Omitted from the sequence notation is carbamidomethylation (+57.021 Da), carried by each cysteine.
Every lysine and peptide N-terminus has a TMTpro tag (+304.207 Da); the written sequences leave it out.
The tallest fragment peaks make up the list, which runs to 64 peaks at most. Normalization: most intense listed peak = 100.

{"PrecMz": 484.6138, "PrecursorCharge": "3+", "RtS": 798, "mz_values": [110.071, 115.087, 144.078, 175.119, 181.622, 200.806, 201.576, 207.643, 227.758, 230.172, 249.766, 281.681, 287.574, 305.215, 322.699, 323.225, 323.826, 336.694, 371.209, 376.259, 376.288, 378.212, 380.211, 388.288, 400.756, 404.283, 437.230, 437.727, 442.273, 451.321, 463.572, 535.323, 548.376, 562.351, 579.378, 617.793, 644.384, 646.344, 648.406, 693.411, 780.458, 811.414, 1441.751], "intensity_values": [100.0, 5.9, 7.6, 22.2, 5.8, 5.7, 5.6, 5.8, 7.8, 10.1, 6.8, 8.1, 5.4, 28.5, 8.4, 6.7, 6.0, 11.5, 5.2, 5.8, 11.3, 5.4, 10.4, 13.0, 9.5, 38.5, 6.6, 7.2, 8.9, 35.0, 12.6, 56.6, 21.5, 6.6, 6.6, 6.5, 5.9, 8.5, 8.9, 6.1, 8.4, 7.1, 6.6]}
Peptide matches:
  VMHSNQK (0.99)
PTMs: only the fixed ones
Molecular formula: C50[13C]14H108N14[15N]4O17S
Monoisotopic mass: 1450.8212 Da
Explained intensity: 59%
Precursor neutral mass: 1450.820 Da
Order not shown by the fragments: none
Fragment matches: immonium H at 110.07 | b2 at 535.32 | b1 at 404.28 | y1 at 451.32 | cleaved tag at 305.22 | b3++ at 336.69 | a1 at 376.29 | b4++ at 380.21 | y4 at 780.46 | y2-NH3++ at 281.68 | b5++ at 437.23 | y2 at 579.38 | y2-NH3 at 562.35 | a3 at 644.38 | b4-H2O++ at 371.21

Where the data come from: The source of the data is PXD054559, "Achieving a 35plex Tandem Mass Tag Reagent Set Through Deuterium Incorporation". The sample under study is from Homo sapiens. Sample conditions: material: cells. Protein digestion was performed with trypsin. Fragmented by HCD.